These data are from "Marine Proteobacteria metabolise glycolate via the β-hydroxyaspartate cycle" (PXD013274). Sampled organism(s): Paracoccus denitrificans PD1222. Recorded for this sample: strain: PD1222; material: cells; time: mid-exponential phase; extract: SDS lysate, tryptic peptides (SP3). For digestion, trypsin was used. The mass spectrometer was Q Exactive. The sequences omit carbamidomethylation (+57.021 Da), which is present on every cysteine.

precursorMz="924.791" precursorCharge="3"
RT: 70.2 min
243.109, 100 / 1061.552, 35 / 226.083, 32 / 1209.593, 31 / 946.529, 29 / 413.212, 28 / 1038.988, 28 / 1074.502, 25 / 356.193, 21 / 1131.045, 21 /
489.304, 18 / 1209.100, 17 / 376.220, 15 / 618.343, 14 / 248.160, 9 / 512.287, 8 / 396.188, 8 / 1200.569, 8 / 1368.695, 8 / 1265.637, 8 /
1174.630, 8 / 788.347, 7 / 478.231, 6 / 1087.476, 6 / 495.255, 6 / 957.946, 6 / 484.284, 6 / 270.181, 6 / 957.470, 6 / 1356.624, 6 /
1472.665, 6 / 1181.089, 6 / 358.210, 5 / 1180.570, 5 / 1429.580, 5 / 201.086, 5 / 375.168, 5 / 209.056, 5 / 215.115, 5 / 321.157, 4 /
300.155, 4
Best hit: NQLGVLAYCQEQGHIDGTAVEIQTK
Est. probability: 0.99
Modifications: only the fixed ones; Chemical formula: C118H190N34O41S; Calculated monoisotopic mass: 2771.3548 Da; Cleavages seen: 15 of 24; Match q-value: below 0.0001; Protein: Uncharacterized protein (Pden_4065, A1B9D7); Protein positions: 57-81; Organism: Paracoccus denitrificans; Measured neutral mass: 2771.351 Da; Stretches of unproven order: N1-Q2, C9-Q12, G13-H14, G17-V20, T24-K25
Annotated peaks: 243.109 -> b2, 1061.552 -> y10, 226.083 -> b2-NH3, 1209.593 -> y22 2+ 13C, 946.529 -> y9, 413.212 -> b4, 1038.988 -> y18 2+, 1074.502 -> y19 2+, 356.193 -> b3, 1131.045 -> y20 2+, 489.304 -> y4, 1209.100 -> y22 2+, 376.220 -> y3, 618.343 -> y5, 248.160 -> y2, 512.287 -> b5, 396.188 -> b4-NH3, 1200.569 -> y22-NH3 2+, 1368.695 -> y13, 1265.637 -> y23 2+, 1174.630 -> y11, 495.255 -> b5-NH3, 270.181 -> internal LGV, 957.470 -> y17 2+, 358.210 -> y3-H2O, 1180.570 -> y21 2+, 215.115 -> a2, 300.155 -> internal AVE